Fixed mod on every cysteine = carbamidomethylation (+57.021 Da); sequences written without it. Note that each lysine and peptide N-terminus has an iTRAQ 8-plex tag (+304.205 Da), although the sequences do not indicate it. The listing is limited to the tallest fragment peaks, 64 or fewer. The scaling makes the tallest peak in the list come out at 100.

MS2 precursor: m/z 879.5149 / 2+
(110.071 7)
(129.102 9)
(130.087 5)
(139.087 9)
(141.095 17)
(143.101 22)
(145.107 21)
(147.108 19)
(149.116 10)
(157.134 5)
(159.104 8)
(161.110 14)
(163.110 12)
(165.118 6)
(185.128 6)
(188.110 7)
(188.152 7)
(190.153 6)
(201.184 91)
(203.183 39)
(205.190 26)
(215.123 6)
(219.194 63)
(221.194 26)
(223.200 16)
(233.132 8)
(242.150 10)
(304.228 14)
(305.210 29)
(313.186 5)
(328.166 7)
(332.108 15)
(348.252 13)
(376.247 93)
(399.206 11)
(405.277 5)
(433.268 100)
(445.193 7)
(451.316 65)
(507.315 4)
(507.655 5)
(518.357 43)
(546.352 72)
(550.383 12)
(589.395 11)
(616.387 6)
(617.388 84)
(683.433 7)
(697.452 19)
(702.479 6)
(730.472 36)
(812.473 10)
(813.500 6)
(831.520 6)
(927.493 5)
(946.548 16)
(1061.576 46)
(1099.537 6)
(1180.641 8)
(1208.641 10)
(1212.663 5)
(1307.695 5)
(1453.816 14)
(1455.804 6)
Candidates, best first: {"AGIALTDDFVK": 0.99}
PTMs: only the fixed ones | Elemental formula: C66[13C]14H132N18[15N]2O23 | Monoisotopic mass: 1757.0185 Da | Matched intensity: 58% | Measured neutral mass: 1757.015 Da
Fragment matches:
mz,ion
157.134,IA-CO internal
185.128,IA internal
242.150,GIA internal
305.210,intact tag
332.108,TDD internal
348.252,a1
376.247,b1
405.277,a2
433.268,b2
445.193,LTDD internal
451.316,y1
518.357,a3
546.352,b3
550.383,y2
589.395,a4
617.388,b4
697.452,y3
702.479,a5
730.472,b5
812.473,y4
813.500,b6-H2O
831.520,b6
927.493,y5
946.548,b7
1061.576,b8
1180.641,a9
1208.641,b9
1212.663,y8
1307.695,b10

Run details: The sample was prepared from Phaeodactylum tricornutum. Recorded for this sample: material: cells. Proteolysis was carried out with trypsin. Note that the instrument was LTQ Orbitrap Velos.